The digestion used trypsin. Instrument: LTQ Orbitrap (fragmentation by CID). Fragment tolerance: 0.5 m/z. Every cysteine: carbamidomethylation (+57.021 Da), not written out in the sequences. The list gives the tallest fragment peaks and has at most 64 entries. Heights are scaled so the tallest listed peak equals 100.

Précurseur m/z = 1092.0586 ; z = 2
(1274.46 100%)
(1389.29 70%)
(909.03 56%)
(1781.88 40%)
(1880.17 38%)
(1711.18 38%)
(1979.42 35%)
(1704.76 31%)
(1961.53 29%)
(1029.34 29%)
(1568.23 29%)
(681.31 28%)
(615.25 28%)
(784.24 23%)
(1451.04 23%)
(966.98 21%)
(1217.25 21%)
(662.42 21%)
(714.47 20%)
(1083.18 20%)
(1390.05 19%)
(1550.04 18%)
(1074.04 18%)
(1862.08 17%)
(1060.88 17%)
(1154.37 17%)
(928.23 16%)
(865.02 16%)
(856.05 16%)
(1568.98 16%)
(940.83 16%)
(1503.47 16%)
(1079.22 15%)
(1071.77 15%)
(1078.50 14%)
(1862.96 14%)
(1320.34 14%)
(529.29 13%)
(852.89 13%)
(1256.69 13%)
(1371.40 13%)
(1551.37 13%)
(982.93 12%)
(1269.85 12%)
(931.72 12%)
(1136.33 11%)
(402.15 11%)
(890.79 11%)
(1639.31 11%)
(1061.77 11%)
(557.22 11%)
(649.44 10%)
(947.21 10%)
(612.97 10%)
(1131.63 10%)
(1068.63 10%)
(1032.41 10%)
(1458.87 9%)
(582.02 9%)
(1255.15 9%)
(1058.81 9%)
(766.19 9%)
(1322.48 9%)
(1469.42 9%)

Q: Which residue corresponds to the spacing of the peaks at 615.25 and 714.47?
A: Spacing 99.22 -> valine (V), residue mass 99.07.

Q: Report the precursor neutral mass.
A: The calculation (m/z − 1.00728) × 2 returns 2182.103 Da.

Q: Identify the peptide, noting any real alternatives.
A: SLDYSDLDGMGTTLVAAAVVGK - firm

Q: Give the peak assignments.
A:
- y4, 402.15
- y7, 615.25
- b6, 681.31
- y8, 714.47
- a7, 766.19
- y18(2+), 852.89
- b8, 909.03
- y10, 928.23
- y11, 1029.34
- b10-H2O, 1079.22
- p-H2O(2+), 1083.18
- b11-H2O, 1136.33
- b11, 1154.37
- y14, 1274.46
- y15, 1389.29
- b14, 1469.42
- y18, 1704.76
- b18, 1781.88

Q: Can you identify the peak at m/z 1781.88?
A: m/z 1781.88: b18, the first 18 residues (SLDYSDLDGMGTTLVAAA), charge 1+.

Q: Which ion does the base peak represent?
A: The peak at m/z 1274.46 belongs to y14, i.e. the last 14 residues (GMGTTLVAAAVVGK), charge 1+.

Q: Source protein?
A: protein-serine/threonine phosphatase (C8U37_101262, A0A2T5IRH3), residues 89 to 110.

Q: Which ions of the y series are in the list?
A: y4, y7, y8, y10, y11, y14, y15 and y18.